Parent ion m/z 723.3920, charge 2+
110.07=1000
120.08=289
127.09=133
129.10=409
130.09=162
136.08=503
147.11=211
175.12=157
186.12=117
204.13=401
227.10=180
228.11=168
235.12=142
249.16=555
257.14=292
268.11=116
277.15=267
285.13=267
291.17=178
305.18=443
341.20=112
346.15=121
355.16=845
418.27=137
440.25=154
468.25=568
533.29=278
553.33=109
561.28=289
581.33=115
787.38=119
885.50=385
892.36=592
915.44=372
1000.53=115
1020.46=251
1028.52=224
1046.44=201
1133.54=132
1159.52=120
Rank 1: YLFHPEQLITGK
Estimated confidence: near certain, 99%
Monoisotopic mass: 1444.7715 Da | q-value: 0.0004 | Source protein: Tubulin alpha chain (O3P69_017423, A0AAW0TYU5) | Measured neutral mass: 1444.769 Da
Fragment matches: y1 147.11 | y2 204.13 | y3 305.18 | y4 418.27 | y8 885.50 | b2 277.15 | b4 561.28 | b6 787.38 | b7 915.44 | b8 1028.52 | y1-H2O 129.10 | y1-NH3 130.09 | y2-H2O 186.12 | a2 249.16 | a4 533.29 | a8 1000.53 | internal PE 227.10 | internal HP 235.12 | internal FH-CO 257.14 | internal FH 285.13 | internal PEQ 355.16 | internal PEQL 468.25 | internal PEQLI 581.33 | H immonium 110.07 | F immonium 120.08 | Y immonium 136.08

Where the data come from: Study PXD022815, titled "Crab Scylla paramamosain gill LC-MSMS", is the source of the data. Organism of origin: Scylla paramamosain. The enzyme used for digestion was trypsin. Tandem mass spectra were obtained on Orbitrap Fusion Lumos by means of HCD fragmentation.